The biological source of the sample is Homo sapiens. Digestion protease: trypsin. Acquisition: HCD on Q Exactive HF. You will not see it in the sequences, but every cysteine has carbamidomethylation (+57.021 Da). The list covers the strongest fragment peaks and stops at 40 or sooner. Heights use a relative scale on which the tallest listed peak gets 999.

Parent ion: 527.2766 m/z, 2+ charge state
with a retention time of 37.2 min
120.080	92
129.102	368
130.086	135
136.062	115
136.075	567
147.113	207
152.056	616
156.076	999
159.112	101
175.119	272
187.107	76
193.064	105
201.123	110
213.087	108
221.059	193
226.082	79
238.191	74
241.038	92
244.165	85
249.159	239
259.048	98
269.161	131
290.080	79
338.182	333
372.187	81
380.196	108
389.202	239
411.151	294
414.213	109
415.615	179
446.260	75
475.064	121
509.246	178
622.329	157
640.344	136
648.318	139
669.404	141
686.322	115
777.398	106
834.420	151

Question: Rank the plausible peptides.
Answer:
- YIHSANVLH, very high

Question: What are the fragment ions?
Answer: 156.076 [y(1)], 269.161 [y(2)], 640.344 [y(6)], 777.398 [y(7)], 389.202 [y(7)(2+)], 414.213 [b(3)], 686.322 [b(6)], 622.329 [y(6)-H2O], 380.196 [y(7)-H2O(2+)], 249.159 [a(2)], 338.182 [int(IHS)], 372.187 [int(SANV)], 136.075 [imm(Y)]

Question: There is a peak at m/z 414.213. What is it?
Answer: For m/z 414.213, the assignment is b(3): the first 3 residues (YIH), charge 1+.

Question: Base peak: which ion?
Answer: The signal at m/z 156.076 corresponds to y(1), namely the last residue (H), charge 1+.